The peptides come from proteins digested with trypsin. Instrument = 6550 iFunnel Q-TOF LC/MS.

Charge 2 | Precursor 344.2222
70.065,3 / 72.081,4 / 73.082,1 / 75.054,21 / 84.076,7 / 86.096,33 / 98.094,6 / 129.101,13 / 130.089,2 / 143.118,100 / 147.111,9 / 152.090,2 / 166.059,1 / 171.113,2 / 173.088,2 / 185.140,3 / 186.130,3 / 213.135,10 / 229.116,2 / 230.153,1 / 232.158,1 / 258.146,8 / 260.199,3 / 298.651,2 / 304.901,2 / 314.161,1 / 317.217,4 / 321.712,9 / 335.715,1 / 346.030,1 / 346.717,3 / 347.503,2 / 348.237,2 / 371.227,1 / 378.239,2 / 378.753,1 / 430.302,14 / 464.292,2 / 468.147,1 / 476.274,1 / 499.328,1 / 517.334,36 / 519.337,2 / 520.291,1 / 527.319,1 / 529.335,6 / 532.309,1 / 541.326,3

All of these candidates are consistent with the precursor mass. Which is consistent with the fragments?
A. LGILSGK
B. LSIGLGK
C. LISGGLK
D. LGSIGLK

It's D: LGSIGLK.

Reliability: 0.95
Peaks accounted for: 86.096 [Imm-L/I]; 129.101 [y1-H2O]; 143.118 [a2]; 147.111 [y1]; 171.113 [b2]; 230.153 [a3]; 258.146 [b3]; 260.199 [y2]; 317.217 [y3]; 335.715 [prec-NH3^2+]; 371.227 [b4]; 430.302 [y4]; 499.328 [y5-H2O]; 517.334 [y5]; 541.326 [b6]